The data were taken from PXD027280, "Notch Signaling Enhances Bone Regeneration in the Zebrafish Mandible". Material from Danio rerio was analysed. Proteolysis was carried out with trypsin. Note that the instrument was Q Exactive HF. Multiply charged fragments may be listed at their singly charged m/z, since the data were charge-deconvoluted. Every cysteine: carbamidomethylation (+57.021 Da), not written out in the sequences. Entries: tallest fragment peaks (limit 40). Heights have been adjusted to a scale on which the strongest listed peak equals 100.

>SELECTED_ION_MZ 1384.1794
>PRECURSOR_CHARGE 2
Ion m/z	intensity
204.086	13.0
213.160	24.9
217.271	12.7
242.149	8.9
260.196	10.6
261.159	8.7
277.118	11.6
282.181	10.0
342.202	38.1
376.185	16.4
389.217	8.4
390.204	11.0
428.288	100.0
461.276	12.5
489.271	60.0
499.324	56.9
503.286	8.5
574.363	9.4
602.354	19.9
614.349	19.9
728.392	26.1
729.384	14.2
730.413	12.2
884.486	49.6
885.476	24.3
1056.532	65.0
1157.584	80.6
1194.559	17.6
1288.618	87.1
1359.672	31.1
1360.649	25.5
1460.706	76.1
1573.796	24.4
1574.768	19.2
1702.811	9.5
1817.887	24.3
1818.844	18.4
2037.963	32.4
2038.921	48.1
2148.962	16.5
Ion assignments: [(428.288, "y4"), (1288.618, "y13"), (1157.584, "y12"), (1460.706, "y15"), (1056.532, "y11"), (489.271, "b4"), (499.324, "y5"), (884.486, "y9"), (342.202, "b3"), (2037.963, "y20"), (1359.672, "y14"), (728.392, "y7"), (213.160, "b2"), (1573.796, "y16"), (602.354, "b5"), (614.349, "y6"), (1194.559, "b10"), (2148.962, "y21-NH3"), (376.185, "internal-VEF"), (461.276, "a4"), (730.413, "b6"), (277.118, "internal-EF"), (390.204, "internal-EFL"), (260.196, "y2"), (282.181, "internal-PAL"), (1702.811, "y17"), (574.363, "a5"), (242.149, "internal-LQ"), (261.159, "internal-FL"), (389.217, "internal-FLQ")]
Putative peptide: IVEFLQGYDEITAMTGDGVNDAPALK (near certain, 99%)
Mods: none; Molecular formula: C122H191N29O42S; Precursor error: +0.7 ppm; Share of listed intensity explained: 82%; Bonds covered: 18 of 25; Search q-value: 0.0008; Protein match: Calcium-transporting ATPase (atp2a1l, A0A2R8RK22); Protein positions: 684-709; Neutral mass: 2766.344 Da